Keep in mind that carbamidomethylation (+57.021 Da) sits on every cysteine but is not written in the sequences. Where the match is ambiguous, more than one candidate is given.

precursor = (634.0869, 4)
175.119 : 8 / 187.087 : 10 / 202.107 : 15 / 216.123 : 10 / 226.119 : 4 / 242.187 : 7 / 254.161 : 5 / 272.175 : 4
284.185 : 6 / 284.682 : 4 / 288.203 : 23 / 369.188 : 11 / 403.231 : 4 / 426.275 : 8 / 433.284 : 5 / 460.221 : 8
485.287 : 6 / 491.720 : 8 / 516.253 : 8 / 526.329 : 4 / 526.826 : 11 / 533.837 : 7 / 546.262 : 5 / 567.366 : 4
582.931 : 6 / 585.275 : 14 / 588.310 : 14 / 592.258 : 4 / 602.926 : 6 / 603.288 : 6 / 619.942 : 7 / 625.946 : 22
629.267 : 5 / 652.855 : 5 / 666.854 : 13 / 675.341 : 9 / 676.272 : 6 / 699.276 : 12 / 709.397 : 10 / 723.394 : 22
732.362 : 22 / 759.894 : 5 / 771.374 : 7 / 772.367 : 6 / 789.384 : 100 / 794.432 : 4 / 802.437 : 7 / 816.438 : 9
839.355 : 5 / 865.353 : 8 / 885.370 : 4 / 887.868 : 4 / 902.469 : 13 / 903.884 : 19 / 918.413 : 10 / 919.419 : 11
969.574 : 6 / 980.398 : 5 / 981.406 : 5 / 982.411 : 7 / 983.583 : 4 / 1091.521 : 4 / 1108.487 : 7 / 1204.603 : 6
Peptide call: KLPQGGKIM[Oxidation]AEYIWIGGSGQDLR
Confidence: 0.99
Chemical formula: C113H181N31O33S; Precursor error: +1.0 ppm; Matched intensity: 41%; Backbone bonds with an ion: 11 of 22; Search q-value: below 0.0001; Protein: Glutamine synthetase (Esi_0188_0004, D7FPA6); Protein positions: 22-44; Residues the ladder does not order: K1-L2, P3-Y12, G19-Q20
Peak assignments:
ion	m/z
y1	175.119
internal PQ	226.119
b2	242.187
y2	288.203
y3	403.231
y5	588.310
b12 2+	666.854
y6	675.341
b13 2+	723.394
y7	732.362
y8-H2O	771.374
y8	789.384
b14 2+	816.438
y9	902.469

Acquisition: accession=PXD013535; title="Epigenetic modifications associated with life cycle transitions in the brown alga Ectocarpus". Organism of origin: Ectocarpus siliculosus. Sample conditions: strain: Ec32; material: histones from isolated nuclei; extract: acid-extracted histones, SDS-PAGE gel band, protease digest. Protease for the digest: trypsin. The spectra come from Q Exactive HF-X, and fragmentation was by HCD.